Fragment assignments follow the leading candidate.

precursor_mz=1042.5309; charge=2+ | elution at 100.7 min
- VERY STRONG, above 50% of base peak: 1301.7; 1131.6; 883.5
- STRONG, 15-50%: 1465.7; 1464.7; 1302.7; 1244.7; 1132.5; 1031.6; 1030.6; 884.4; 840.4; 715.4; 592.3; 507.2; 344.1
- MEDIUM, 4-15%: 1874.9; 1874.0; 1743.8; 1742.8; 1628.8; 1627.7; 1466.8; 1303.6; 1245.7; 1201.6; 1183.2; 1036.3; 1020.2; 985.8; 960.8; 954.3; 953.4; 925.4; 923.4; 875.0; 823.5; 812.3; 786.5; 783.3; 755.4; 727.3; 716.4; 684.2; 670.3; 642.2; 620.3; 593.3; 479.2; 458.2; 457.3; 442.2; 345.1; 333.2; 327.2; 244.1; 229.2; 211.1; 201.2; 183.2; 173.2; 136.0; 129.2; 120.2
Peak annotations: 333.2 is y(3) +TGR | 715.4 is y(7) | 786.5 is y(8) +A | 883.5 is y(9) +P | 442.2 is y(9)++ | 1030.6 is y(10) +F | 1131.6 is y(11) +T | 1244.7 is y(12) +I | 1301.7 is y(13) +G | 1464.7 is y(14) +Y | 1627.7 is y(15) +Y | 1742.8 is y(16) +D | 1874.0 is y(17) +M | 211.1 is b(2) +LP | 457.3 is b(4) +MD | 620.3 is b(5) +Y | 783.3 is b(6) +Y | 840.4 is b(7) +G | 953.4 is b(8) +I | 1201.6 is b(10) +TF | 1036.3 is b(9)-H2O | 183.2 is a(2) | 592.3 is a(5) | 755.4 is a(6) | 812.3 is a(7) | 925.4 is a(8) | 120.2 is immonium F | 136.0 is immonium Y | 458.2 is b(4) isotope | 716.4 is y(7) isotope | 884.4 is y(9) isotope | 1031.6 is y(10) isotope | 1132.5 is y(11) isotope | 1245.7 is y(12) isotope | 1302.7 is y(13) isotope | 1465.7 is y(14) isotope | 1628.8 is y(15) isotope | 1743.8 is y(16) isotope | 1874.9 is y(17) isotope
Ranking:
  LPMDYYGITFPAPATLTGR (confidence 99%)
Formula: C97H146N22O27S
Theoretical neutral mass: 2083.0448 Da
Intensity explained: 76%

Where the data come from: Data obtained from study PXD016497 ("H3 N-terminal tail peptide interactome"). Species of origin: Xenopus laevis. The sample: material: egg extract; extract: biotinylated H3.3 N-terminal tail peptide pull-down, streptavidin beads. The protein sample was treated with trypsin for digestion. Setup: Orbitrap Fusion, HCD. Fragment masses are of low resolution, good to about 0.5 m/z.